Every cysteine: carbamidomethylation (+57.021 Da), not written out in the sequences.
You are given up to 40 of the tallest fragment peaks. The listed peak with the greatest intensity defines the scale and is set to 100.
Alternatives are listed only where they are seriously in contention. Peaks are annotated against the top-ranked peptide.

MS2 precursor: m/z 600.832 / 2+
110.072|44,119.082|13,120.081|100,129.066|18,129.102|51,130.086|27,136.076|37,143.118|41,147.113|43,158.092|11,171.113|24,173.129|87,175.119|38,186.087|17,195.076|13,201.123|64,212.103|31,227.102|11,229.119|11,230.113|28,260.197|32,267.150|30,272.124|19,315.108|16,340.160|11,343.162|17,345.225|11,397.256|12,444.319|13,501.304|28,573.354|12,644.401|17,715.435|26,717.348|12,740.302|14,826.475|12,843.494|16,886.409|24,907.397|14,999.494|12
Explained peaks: {"129.066": "b2", "129.102": "y1-H2O", "130.086": "y1-NH3", "147.113": "y1", "212.103": "b3-H2O", "230.113": "b3", "260.197": "y2", "272.124": "AAE internal", "340.160": "b4-H2O", "343.162": "AAEA internal", "444.319": "y4", "644.401": "y6", "715.435": "y7", "826.475": "y8-NH3", "843.494": "y8"}
Sequence: GATQQAAEAILK
ID confidence: confident, 99%
Modifications: none; Chemical formula: C51H89N15O18; Theoretical neutral mass: 1199.6510 Da; Share of listed intensity explained: 34%; Backbone bonds with an ion: 8 of 11

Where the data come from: Organisms in this study: Spodoptera frugiperda and Trichoplusia ni. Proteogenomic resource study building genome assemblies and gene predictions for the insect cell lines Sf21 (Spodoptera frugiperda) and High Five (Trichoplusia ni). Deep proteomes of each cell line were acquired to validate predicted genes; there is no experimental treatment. Peptides were generated by digestion with trypsin. Fragment m/z values are singly charged equivalents where a charge could be assigned, and as recorded otherwise.